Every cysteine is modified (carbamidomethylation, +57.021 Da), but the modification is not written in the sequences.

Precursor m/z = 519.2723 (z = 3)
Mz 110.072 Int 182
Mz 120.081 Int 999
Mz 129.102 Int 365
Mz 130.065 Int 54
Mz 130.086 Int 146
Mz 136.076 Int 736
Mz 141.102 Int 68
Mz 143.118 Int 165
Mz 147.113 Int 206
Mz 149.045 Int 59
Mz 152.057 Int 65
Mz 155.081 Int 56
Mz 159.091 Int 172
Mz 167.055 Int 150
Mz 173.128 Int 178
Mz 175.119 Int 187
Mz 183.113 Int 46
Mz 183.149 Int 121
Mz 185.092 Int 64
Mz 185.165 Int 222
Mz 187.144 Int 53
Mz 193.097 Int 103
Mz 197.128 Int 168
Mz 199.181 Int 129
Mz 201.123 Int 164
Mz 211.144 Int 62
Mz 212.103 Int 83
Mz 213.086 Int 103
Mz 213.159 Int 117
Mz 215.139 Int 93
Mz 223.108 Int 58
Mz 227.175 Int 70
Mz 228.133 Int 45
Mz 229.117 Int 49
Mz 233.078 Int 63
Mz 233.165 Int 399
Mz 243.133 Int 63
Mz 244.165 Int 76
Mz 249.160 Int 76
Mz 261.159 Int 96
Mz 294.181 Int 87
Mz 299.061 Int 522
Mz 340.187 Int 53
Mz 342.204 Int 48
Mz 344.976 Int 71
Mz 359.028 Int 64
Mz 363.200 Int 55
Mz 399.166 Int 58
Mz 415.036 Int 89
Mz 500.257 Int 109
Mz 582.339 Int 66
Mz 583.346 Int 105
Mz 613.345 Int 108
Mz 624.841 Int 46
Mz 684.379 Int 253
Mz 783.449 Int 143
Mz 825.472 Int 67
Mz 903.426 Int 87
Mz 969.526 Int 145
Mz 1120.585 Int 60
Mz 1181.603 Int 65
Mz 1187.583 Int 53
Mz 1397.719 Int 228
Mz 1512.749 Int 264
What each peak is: 120.081 imm(F), 233.165 a2+, 684.379 y6+, 175.119 y1+, 110.072 imm(H), 159.091 imm(W), 969.526 y8+, 783.449 y7+, 500.257 y4+, 613.345 y5+, 261.159 b2+, 1181.603 y10+, 399.166 int(PDW), 363.200 y3+
Plausible peptides:
1) FINPDWVALHTSR (99%)
PTMs: none | Elemental formula: C72H106N20O19 | Monoisotopic mass: 1554.7943 Da | Mass error: +0.5 ppm | Matched intensity: 32% | Bonds covered: 9 of 12

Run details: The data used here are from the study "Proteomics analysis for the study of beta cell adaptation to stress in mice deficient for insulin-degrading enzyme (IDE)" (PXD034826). Sample source (organism): Mus musculus. Islets (~100 per mouse) lysed in RIPA, ethanol-precipitated, reduced/alkylated (TCEP/CAA), trypsin digested; nanoLC on 50 cm C18 column, 180 min gradient, Q Exactive Plus, top-10 data-dependent HCD, triplicate injections. Experimental condition: strain: NOD; material: pancreatic islets. Proteolysis was carried out with trypsin. Charge deconvolution was applied to those fragments whose charge was readable.